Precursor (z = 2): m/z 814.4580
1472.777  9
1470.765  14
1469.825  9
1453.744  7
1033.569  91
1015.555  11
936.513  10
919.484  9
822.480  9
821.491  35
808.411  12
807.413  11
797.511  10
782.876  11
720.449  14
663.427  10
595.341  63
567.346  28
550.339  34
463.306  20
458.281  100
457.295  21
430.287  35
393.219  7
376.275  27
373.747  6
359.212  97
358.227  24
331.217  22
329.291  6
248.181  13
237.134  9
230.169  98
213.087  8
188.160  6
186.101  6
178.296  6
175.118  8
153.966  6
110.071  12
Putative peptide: (+229.16)-Q(+0.98)VHPDTGISSK(+229.16) - very high
PTMs: a TMT 6/10/11-plex tag on the N-terminus, deamidation on Q1 and a TMT 6/10/11-plex tag on K11
Error: +1.9 ppm
Explained intensity: 80%
Bond coverage: 10 of 10
Measured neutral mass: 1626.901 Da
Residues the ladder does not order: none
Identified fragments: b2 at 458.281, whole tag at 230.169, b1 at 359.212, y8 at 1033.569, b3 at 595.341, a2 at 430.287, y6 at 821.491, y3 at 550.339, a3 at 567.346, y1 at 376.275, a1 at 331.217, y2 at 463.306, y5 at 720.449, immonium H at 110.071, b5 at 807.413, y8-H2O at 1015.555, y4 at 663.427, y7 at 936.513, internal VH at 237.134, y7-NH3 at 919.484, internal PD at 213.087

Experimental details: Species listed for the study: Homo sapiens and Mus musculus. The sample: method: TMT isobaric labelling, high pH reversed-phase fractionation, nanoLC-MS/MS DDA; fraction: fraction 11. Digestion of the proteins employed trypsin. Peptide fragmentation: HCD.